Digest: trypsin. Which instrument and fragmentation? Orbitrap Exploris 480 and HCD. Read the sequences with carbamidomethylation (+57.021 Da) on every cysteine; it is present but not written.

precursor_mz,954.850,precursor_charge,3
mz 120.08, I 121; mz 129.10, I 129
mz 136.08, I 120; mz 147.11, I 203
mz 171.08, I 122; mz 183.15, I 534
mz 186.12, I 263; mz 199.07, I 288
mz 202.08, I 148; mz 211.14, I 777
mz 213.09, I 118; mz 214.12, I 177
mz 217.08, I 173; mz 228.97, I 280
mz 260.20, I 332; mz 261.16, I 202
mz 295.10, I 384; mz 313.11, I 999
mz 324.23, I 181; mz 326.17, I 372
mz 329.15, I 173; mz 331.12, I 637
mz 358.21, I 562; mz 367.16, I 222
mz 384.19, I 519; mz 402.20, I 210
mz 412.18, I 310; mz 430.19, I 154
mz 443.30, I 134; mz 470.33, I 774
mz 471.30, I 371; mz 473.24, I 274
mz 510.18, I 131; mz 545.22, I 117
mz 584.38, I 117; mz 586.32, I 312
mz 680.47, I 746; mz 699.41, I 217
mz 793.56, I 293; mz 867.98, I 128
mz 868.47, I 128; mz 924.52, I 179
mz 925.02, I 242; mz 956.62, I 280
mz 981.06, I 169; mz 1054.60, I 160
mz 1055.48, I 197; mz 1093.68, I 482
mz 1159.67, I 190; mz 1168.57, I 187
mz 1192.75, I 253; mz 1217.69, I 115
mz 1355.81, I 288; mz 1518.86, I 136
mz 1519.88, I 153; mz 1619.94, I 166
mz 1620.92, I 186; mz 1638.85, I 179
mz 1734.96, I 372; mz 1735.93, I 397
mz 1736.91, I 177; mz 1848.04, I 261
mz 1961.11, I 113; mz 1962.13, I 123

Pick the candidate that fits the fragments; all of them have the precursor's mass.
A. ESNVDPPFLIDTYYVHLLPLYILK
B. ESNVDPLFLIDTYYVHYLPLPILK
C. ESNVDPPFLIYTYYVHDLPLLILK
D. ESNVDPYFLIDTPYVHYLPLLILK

Candidate B: ESNVDPLFLIDTYYVHYLPLPILK.

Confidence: secure, 99%
Explained peaks: 313.11 (b3-H2O), 211.14 (int. PL), 470.33 (y4), 680.47 (y6), 331.12 (b3), 358.21 (int. PLF), 183.15 (int. PL-CO), 1093.68 (y9), 1734.96 (y14), 326.17 (int. DPL), 260.20 (y2), 412.18 (b4-H2O), 793.56 (y7), 1355.81 (y11), 199.07 (b2-H2O), 956.62 (y8), 473.24 (int. DPLF), 186.12 (int. NV-CO), 1848.04 (y15), 1192.75 (y10), 925.02 (y15(2+) iso1), 699.41 (int. PLFLID), 402.20 (a4), 147.11 (y1), 261.16 (int. LF), 1159.67 (y19(2+)), 324.23 (int. LPL), 924.52 (y15(2+)), 214.12 (int. NV), 217.08 (b2), 329.15 (int. NVD), 981.06 (y16(2+)), 1054.60 (y17(2+)), 430.19 (b4), 202.08 (int. SN), 1518.86 (y12), 129.10 (y1-H2O), 867.98 (y14(2+)), 120.08 (F immonium), 136.08 (Y immonium), 213.09 (int. DP), 545.22 (b5), 584.38 (int. PLFLI), 1961.11 (y16)